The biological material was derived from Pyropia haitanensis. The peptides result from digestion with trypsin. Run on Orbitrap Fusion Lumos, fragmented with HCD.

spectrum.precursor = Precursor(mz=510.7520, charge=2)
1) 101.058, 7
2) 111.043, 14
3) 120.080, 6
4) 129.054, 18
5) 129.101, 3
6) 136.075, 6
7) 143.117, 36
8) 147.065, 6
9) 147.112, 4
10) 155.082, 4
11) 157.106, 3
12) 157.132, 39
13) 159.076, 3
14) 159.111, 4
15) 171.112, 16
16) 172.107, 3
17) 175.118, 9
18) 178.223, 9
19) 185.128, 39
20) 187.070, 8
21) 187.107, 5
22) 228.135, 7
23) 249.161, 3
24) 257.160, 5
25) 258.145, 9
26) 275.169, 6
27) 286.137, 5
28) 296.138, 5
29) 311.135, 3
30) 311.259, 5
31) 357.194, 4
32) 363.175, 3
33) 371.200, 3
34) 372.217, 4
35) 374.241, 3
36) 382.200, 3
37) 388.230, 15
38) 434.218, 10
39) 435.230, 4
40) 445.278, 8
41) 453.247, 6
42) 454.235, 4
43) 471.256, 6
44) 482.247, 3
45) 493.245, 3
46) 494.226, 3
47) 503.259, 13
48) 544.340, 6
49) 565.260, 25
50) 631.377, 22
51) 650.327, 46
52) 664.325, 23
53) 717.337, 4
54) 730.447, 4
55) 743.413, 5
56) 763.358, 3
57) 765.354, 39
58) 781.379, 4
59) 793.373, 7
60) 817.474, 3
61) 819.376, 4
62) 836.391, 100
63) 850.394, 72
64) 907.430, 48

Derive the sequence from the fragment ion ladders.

The precursor ion at m/z 510.7520 carries charge 2+, so its neutral mass is 1019.489 Da.

Series: y; read from: C-terminus; start: water plus a proton (19.018):
y1 175.118: +156.100 = R
y3 363.175: +188.057 = a gap (could be G + M, in either order)
y4 434.218: +71.043 = A
y5 565.260: +131.042 = M
y6 664.325: +99.065 = V
y7 793.373: +129.048 = E
y8 850.394: +57.021 = G
Gap between the last y ion and the whole peptide (MH+): 170.10 = a gap (could be A + V, or G + L/I, in either order)

From a start of one proton (1.007), the b ions read from the N-terminal end:
b2 171.112: +170.105 = a gap (could be A + V, or G + L/I, in either order)
b3 228.135: +57.023 = G

What the steps support is <170.105>GEVMA<188.057>R; they leave the rest open.

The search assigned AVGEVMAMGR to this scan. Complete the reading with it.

170.105: AV, 170.106 by calculation
188.057: MG, 188.062 by calculation
The peptide's calculated mass is 1019.489 Da.

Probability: 99%
Interpreted peaks:
ion	m/z
y1 +R	175.118
y3 +MG	363.175
y4 +A	434.218
y5 +M	565.260
y6 +V	664.325
y7 +E	793.373
y8 +G	850.394
b2 +AV	171.112
b3 +G	228.135
a2	143.117
Likely co-fragmented peptide: LAADFDNVR (2+, m/z 510.76): b2 185.128, y3 388.230, y4 503.259, y5 650.327, y6 765.354, y7 836.391, y8 907.430